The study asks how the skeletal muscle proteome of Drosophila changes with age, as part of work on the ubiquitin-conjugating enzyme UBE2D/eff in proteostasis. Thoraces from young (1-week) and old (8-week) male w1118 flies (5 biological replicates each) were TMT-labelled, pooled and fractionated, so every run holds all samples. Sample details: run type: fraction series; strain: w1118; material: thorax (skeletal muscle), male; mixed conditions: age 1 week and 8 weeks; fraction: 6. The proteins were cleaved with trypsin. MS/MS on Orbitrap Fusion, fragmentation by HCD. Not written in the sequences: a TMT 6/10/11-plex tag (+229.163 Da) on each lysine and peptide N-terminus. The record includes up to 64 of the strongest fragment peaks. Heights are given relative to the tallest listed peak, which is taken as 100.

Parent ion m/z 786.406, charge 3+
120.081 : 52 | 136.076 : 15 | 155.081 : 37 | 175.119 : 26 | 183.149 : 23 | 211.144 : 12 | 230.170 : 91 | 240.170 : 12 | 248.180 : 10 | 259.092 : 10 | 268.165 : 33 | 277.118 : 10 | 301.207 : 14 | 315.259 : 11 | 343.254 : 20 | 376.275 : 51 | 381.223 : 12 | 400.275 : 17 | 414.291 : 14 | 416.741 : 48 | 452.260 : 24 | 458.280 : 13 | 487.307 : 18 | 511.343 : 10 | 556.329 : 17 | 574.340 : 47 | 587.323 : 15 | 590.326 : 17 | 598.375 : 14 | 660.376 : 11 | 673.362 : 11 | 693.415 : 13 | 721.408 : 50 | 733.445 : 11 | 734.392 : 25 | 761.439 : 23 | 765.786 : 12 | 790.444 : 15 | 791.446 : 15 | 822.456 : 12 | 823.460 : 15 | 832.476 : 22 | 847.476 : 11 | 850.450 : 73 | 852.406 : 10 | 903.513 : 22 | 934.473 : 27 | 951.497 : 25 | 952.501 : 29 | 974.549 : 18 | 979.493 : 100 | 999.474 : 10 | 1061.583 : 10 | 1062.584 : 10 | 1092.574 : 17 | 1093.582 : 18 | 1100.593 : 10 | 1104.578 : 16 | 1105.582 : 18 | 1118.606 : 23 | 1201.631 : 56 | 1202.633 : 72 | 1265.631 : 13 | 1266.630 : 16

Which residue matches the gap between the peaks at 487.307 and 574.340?
Gap 87.033: serine (S), residue mass 87.032.

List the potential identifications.
GLSSFEELPGLFNM(ox)SNITR (confident)

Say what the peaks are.
979.493 (b7), 230.170 (whole tag), 850.450 (b6), 1202.633 (y11-CH4SO iso1), 1201.631 (y11-CH4SO), 120.081 (imm F), 721.408 (b5), 574.340 (b4), 268.165 (internal LPG), 952.501 (a7 iso1), 934.473 (y8-CH4SO), 175.119 (y1), 951.497 (a7), 1093.582 (b8 iso1), 487.307 (b3), 1105.582 (y10-CH4SO iso1), 590.326 (y5), 1092.574 (b8), 400.275 (b2), 556.329 (b4-H2O), 1266.630 (y11 iso1), 1104.578 (y10-CH4SO), 693.415 (a5), 1265.631 (y11), 822.456 (a6), 673.362 (y6-CH4SO)

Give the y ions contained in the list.
y1, y5 and y11.

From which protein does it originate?
Ras suppressor protein 1 (ics, Q9V428), residues 36 to 54.

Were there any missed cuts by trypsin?
Zero missed sites.

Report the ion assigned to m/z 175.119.
Peak m/z 175.119 -> y1: the last residue (R), charge 1+.